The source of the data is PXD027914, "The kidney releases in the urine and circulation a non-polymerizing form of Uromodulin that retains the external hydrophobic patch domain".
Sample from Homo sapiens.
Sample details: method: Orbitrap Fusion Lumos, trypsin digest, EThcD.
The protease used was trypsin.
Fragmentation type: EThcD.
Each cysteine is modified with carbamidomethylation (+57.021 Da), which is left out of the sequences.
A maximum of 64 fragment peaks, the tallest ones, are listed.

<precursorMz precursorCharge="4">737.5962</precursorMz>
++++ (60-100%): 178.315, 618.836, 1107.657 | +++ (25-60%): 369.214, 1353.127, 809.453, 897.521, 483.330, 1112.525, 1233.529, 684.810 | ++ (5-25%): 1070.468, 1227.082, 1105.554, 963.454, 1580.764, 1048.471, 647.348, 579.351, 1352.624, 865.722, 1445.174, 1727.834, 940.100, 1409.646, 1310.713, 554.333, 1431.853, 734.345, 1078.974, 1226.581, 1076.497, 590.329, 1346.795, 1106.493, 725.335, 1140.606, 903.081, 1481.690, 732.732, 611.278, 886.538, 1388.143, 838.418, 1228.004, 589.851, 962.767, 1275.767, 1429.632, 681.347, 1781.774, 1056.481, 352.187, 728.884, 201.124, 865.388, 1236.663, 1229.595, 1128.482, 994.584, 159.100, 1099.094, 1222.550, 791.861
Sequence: (pyro)-QILKNPDDPDMVDVFMDHLDIDHNK [0.99]
Modifications: cyclisation to pyroglutamate on the N-terminus | Monoisotopic mass: 2946.3528 Da | Precursor mass error: +1.0 ppm | Explained intensity: 38% | Bonds covered: 13 of 24 | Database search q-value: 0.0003 | Source protein: Filaggrin (FLG, P20930) | Organism: Homo sapiens | Precursor neutral mass: 2946.356 Da
Peak annotations: z6 = 725.335; z7 = 838.418; z10^2 = 611.278; z11^2 = 684.810; z12^2 = 734.345; z13^2 = 791.861; z18^2 = 1070.468; z21^2 = 1233.529; z22^3 = 865.388; z23^3 = 903.081; c4 = 483.330; c7 = 809.453; c13 = 1481.690; c14 = 1580.764; c15 = 1727.834; c19^2 = 1112.525; c21^2 = 1226.581; c23^2 = 1352.624; c24^2 = 1409.646; c24^3 = 940.100; y23-H2O^2 = 1353.127; z10+H = 1222.550; z22^3 M+1 = 865.722; c21^2 M+1 = 1227.082